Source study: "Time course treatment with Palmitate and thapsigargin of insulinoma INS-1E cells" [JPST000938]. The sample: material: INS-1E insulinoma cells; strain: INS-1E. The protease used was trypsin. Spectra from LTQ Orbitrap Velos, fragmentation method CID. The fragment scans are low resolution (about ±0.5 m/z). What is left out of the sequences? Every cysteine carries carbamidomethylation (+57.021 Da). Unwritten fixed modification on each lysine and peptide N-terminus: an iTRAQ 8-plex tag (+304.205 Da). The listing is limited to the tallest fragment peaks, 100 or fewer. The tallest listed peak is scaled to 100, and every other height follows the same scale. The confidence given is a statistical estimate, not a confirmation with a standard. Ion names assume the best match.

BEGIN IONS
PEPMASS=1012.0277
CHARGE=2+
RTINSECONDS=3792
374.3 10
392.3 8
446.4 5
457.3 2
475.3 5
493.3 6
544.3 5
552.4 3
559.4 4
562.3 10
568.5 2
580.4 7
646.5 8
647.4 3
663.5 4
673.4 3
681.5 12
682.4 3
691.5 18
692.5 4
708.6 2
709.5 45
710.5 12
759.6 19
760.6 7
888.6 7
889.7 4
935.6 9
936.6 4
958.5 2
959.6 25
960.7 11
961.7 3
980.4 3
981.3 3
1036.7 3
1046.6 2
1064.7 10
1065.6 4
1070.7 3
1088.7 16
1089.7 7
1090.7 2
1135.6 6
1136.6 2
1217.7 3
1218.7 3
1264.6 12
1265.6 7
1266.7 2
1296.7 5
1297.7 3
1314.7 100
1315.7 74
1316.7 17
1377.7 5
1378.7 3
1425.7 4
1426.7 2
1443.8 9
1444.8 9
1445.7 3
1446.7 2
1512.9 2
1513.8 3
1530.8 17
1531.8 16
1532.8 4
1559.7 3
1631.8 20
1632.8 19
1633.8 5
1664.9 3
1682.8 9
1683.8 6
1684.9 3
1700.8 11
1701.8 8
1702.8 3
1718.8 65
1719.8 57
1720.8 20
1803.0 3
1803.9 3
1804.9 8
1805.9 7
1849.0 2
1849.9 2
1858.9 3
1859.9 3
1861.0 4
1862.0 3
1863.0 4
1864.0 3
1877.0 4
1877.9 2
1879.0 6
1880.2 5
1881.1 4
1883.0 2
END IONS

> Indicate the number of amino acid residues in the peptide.
Its length is 16 residues.

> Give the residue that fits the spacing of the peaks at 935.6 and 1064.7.
The residue matching the gap of 129.1 is glutamate (E), residue mass 129.0.

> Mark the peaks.
446.4 y4; 559.4 y5; 646.5 y6; 759.6 y7; 888.6 y8; 959.6 y9; 1088.7 y10; 1217.7 y11; 1314.7 y12; 1443.8 y13; 1530.8 y14; 1631.8 y15; 392.3 b1; 493.3 b2; 580.4 b3; 709.5 b4; 935.6 b6; 1064.7 b7; 1135.6 b8; 1264.6 b9; 1377.7 b10; 1664.9 b13; 1849.0 b15; 1070.7 y10-H2O; 1296.7 y12-H2O; 1425.7 y13-H2O; 1512.9 y14-H2O; 1513.8 y14-NH3; 475.3 b2-H2O; 562.3 b3-H2O; 691.5 b4-H2O; 1046.6 b7-H2O; 552.4 a3; 681.5 a4; 1036.7 a7; 647.4 y6 iso1; 710.5 b4 iso1; 760.6 y7 iso1; 889.7 y8 iso1; 936.6 b6 iso1; 960.7 y9 iso1; 1065.6 b7 iso1; 1089.7 y10 iso1; 1136.6 b8 iso1; 1218.7 y11 iso1; 1265.6 b9 iso1; 1315.7 y12 iso1; 1378.7 b10 iso1; 1444.8 y13 iso1; 1531.8 y14 iso1; 1632.8 y15 iso1; 1849.9 b15 iso1

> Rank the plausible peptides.
1. STSEPEEAELSLSLAR (confident, 99%)